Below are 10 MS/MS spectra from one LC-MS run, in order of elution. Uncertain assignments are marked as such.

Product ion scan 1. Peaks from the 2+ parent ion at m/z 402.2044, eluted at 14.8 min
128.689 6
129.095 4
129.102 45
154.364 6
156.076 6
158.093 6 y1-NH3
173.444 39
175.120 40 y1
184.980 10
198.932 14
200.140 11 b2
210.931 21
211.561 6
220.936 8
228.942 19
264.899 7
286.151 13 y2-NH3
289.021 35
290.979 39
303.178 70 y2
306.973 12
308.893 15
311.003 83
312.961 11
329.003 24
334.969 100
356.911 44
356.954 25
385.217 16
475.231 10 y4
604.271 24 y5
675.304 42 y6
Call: KAEGDQR
Assignment confidence: near certain, 99%
Elemental formula: C31H54N12O13
Theoretical neutral mass: 802.3933 Da
Observed mass: 802.394 Da

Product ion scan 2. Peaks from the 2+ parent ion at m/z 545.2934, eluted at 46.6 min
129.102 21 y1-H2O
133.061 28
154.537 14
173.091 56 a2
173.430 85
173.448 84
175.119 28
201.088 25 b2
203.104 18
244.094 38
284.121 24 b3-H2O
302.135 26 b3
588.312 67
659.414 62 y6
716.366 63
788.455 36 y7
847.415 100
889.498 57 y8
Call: AETEATLVQK
Assignment confidence: very likely, 90%
Elemental formula: C46H80N12O18
Theoretical neutral mass: 1088.5714 Da
From protein: Coiled-coil domain-containing protein 40 (Ccdc40, Q8BI79)
Organism: Mus musculus
Observed mass: 1088.572 Da

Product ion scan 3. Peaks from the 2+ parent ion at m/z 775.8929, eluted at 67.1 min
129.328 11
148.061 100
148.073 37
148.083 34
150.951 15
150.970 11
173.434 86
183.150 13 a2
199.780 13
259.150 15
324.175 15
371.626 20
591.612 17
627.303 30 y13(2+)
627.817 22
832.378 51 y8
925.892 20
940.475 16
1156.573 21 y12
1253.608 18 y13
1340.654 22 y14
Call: IPSPGPAVGPSDTEAR
Assignment confidence: very likely, 90%
Elemental formula: C66H107N19O24
Theoretical neutral mass: 1549.7736 Da
From protein: Zinc finger protein 541 (Znf541, Q0GGX2)
Organism: Mus musculus
Observed mass: 1549.771 Da

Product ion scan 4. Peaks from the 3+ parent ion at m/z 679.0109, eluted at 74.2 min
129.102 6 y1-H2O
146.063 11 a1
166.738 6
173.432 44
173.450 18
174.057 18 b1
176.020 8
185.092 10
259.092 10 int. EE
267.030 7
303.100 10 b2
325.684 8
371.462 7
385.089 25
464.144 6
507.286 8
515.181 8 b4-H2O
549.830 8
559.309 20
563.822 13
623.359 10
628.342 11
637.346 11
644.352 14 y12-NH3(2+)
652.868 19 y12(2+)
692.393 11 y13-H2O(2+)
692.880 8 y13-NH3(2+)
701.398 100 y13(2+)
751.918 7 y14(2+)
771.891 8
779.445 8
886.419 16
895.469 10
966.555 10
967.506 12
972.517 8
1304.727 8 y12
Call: [Acetyl]-MEETTPPLQAGSKPHLEK
Assignment confidence: very likely, 90%
Elemental formula: C88H143N23O30S
Theoretical neutral mass: 2034.0092 Da
From protein: Tubulin polyglutamylase complex subunit 2 (Tpgs2, Q66JT5)
Organism: Mus musculus
Observed mass: 2034.011 Da

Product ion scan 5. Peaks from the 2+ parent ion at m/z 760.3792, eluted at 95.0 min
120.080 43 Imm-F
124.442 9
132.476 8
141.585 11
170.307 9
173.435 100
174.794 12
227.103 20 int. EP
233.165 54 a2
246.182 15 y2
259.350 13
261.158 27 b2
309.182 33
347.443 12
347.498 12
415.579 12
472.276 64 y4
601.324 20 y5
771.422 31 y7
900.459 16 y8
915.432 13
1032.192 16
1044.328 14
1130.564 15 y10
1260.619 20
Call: FLEETEGIEPEVK
Assignment confidence: near certain, 99%
Elemental formula: C68H106N14O25
Theoretical neutral mass: 1518.7454 Da
From protein: Dynein axonemal heavy chain 17 (Dnah17, Q69Z23)
Organism: Mus musculus
Observed mass: 1518.744 Da

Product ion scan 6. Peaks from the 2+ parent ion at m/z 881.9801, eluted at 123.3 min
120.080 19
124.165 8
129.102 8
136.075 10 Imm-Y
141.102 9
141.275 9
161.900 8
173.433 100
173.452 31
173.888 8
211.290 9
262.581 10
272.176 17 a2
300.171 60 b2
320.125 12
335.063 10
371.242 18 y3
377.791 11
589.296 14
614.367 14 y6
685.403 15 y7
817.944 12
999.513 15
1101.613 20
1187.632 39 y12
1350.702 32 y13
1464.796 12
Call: LWIYSTSNLASGVPVR
Assignment confidence: very likely, 90%
Elemental formula: C81H127N21O23
Theoretical neutral mass: 1761.9414 Da
From protein: Imunoglobulin gamma-3 kappa chain (Q811C3)
Organism: Mus musculus
Observed mass: 1761.946 Da

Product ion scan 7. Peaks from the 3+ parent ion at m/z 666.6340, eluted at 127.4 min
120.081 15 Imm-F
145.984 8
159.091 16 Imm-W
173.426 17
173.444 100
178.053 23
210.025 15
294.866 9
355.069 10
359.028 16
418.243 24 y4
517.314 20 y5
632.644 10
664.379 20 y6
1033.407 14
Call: VDVMQQC[Carbamidomethyl]DDGWFVGVSR
Assignment confidence: toss-up, 60%
Observed mass: 1996.880 Da

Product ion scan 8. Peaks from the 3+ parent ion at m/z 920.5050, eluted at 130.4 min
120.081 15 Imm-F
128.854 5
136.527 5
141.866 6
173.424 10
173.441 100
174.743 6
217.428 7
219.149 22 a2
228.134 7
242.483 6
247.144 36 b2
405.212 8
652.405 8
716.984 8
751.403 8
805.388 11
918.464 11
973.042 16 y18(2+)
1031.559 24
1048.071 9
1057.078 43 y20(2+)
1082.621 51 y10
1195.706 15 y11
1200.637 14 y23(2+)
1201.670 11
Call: VFISAEPAPTAETHIIPQGILENAIK
Assignment confidence: toss-up, 60%
Observed mass: 2758.493 Da

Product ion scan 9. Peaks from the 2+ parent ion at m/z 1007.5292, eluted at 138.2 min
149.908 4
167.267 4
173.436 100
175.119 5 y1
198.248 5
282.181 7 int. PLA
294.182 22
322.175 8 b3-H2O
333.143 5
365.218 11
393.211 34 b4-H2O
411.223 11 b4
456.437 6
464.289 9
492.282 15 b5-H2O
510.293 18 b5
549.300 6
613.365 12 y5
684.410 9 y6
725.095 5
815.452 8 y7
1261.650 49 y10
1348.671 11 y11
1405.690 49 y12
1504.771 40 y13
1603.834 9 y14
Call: EPLAVVGSPYWMAPEVLR
Assignment confidence: near certain, 99%
Elemental formula: C94H144N22O25S
Theoretical neutral mass: 2013.0394 Da
From protein: Dual specificity testis-specific protein kinase 1 (Tesk1, O70146)
Organism: Mus musculus
Observed mass: 2013.044 Da

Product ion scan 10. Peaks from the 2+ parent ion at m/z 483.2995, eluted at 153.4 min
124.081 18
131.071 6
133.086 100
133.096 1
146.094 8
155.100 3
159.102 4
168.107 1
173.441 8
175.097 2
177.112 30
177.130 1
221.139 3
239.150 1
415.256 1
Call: KIEHLAVR
Assignment confidence: toss-up, 60%
Observed mass: 964.584 Da

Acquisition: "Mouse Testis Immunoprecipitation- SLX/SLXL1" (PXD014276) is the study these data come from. Sampled organism(s): Mus musculus. Experimental condition: material: testis lysate; treatment: SLX/SLXL1 antibody immunoprecipitation. The protease here was trypsin. Fragmentation method: HCD.